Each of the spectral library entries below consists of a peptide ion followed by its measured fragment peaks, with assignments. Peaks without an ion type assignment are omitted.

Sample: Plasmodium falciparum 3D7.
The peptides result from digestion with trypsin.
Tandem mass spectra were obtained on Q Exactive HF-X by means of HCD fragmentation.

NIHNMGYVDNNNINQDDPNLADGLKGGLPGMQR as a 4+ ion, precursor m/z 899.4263
(812.44 100) [y16^2]
(588.29 79) [y5]
(1048.52 66) [y20^2]
(815.42 58) [y8]
(1113.63 46) [y11]
(830.36 42) [b7]
(929.43 41) [b8]
(927.47 31) [y18^2]
(1299.71 26) [y13]
(610.28 26) [b5]
(1228.65 22) [y12]
(1387.58 22) [b12+i]
(1272.55 21) [b11]
(1044.45 20) [b9]
(1386.58 20) [b12]
(479.24 20) [b4]
(365.19 19) [b3]
(1040.01 19) [y20-NH3^2]
(1623.86 17) [y16]
(667.30 17) [b6]
(1158.50 15) [b10]
(685.29 15) [b12-NH3^2]
(636.78 14) [b11^2]
(434.22 13) [y3]
(511.25 13) [internal PNLAD]
(693.79 12) [b12^2]
(1370.55 12) [b12-NH3+i]
(347.18 12) [b3-H2O]
(758.39 11) [y7]
(1369.55 11) [b12-NH3]
(750.33 11) [b13^2]
(473.16 9) [internal NQDD]
(252.11 8) [internal HN]
(1412.76 7) [y14]
(458.16 7) [internal DNNN]
(325.19 5) [internal PNL]
(303.18 5) [y2]
Probability correct: 0.99

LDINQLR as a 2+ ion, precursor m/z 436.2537
(86.10 100) [immonium L/I]
(84.05 18) [immonium Q-NH3]
(643.39 17) [y5]
(530.30 15) [y4]
(201.12 15) [a2]
(758.42 10) [y6]
(229.12 8) [b2]
Probability correct: 0.90

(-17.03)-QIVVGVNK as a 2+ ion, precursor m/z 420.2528
(72.08 100) [immonium V]
(417.25 57) [y4]
(261.16 29) [y2]
(516.31 28) [y5]
(129.10 22) [y1-H2O]
(86.10 20) [immonium L/I]
(197.13 18) [a2]
(324.19 13) [b3]
(147.11 9) [y1]
(244.13 8) [y2-NH3]
(296.20 7) [a3]
Probability correct: 0.95